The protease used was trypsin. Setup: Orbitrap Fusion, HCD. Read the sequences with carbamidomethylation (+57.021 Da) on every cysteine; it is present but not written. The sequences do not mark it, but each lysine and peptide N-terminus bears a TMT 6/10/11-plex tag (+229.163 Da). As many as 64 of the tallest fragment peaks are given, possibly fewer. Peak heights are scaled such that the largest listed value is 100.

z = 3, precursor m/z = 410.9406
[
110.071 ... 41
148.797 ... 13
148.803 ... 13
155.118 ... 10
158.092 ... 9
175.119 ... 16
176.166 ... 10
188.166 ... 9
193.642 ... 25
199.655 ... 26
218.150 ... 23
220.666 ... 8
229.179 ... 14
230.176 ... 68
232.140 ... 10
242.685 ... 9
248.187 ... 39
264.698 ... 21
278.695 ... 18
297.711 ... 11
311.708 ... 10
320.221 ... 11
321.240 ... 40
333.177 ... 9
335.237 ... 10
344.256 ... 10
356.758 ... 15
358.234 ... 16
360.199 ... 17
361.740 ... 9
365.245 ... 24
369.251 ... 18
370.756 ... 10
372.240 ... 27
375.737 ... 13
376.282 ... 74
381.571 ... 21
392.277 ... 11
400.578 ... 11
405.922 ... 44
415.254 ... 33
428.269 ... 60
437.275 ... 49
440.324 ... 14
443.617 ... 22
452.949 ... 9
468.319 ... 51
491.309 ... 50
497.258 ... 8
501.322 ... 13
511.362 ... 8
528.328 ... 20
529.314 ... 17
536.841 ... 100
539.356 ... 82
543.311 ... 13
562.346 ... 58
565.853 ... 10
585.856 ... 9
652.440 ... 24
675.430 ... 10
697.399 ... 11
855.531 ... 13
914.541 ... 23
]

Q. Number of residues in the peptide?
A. Number of residues: 7.

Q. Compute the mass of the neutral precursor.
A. 1229.800 Da; that is (m/z − 1.00728) times 3.

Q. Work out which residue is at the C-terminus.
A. That is lysine (K).

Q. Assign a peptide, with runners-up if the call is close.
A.
  RVALADK | confident, 99%

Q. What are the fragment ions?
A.
- b3-17, 539.356
- y1, 376.282
- b6(2+), 428.269
- y3, 562.346
- b2-17, 468.319
- y2, 491.309
- b1(2+), 193.642
- b4-17, 652.440
- b3(2+), 278.695
- b6, 855.531
- b4(2+), 335.237
- y4, 675.430
- b5(2+), 370.756

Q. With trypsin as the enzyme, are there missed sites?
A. 1, on the C-terminal side of R1.

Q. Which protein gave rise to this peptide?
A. Small ribosomal subunit protein uS14 (rpsN, P0AG61), residues 13 to 19.